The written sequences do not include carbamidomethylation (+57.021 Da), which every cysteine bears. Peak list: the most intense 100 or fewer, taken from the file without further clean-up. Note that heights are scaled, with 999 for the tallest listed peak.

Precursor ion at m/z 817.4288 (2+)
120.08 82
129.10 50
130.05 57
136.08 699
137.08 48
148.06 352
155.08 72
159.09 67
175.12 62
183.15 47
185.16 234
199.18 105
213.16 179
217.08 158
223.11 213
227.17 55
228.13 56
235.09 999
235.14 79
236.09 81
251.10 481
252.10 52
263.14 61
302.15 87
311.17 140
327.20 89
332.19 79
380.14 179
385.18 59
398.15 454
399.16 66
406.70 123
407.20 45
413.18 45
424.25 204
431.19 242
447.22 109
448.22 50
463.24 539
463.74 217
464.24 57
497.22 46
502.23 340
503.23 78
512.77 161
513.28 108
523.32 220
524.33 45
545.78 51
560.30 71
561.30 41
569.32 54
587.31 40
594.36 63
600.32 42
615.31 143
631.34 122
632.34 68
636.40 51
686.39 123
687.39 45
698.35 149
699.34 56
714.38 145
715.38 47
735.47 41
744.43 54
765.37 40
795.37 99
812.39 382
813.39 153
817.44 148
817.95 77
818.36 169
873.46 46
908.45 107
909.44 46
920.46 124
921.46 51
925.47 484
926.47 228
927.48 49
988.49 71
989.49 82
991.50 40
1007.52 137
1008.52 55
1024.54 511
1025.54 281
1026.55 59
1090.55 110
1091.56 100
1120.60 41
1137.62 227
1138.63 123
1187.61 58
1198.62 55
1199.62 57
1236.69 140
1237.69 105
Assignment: LVPGFEAPVNLVYSE, probability 95%
Monoisotopic mass: 1632.8399 Da
Explained intensity: 60%
Bonds covered: 8 of 14
Measured neutral mass: 1632.843 Da
Peptide ends: one end was not made by the enzyme
Assignments:
120.08  imm F
130.05  y1-H2O
136.08  imm Y
137.08  imm Y isotope
148.06  y1
155.08  int PG
185.16  a2
213.16  b2
217.08  y2-H2O
223.11  int YS-CO
228.13  int NL
235.09  y2
235.14  int VY-CO
236.09  y2 isotope
251.10  int YS
252.10  int YS isotope
263.14  int VY
302.15  int PGF
311.17  int PVN
327.20  int VNL
380.14  y3-H2O
398.15  y3
399.16  y3 isotope
424.25  int PVNL
431.19  int PGFE
497.22  y4
502.23  int PGFEA
503.23  int PGFEA isotope
523.32  int PVNLV
524.33  int PVNLV isotope
686.39  a7
687.39  a7 isotope
714.38  b7
715.38  b7 isotope
920.46  y8
921.46  y8 isotope
991.50  y9
1007.52  b10-NH3
1008.52  b10-NH3 isotope
1024.54  b10
1025.54  b10 isotope
1026.55  b10 2nd isotope
1120.60  b11-NH3
1137.62  b11
1138.63  b11 isotope
1236.69  b12
1237.69  b12 isotope

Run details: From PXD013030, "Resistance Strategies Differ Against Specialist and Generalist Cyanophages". The sample: organism: Synechococcus; treatment: cyanophage infection. Digestion: trypsin. MS2 spectra: HCD, acquired on Q Exactive.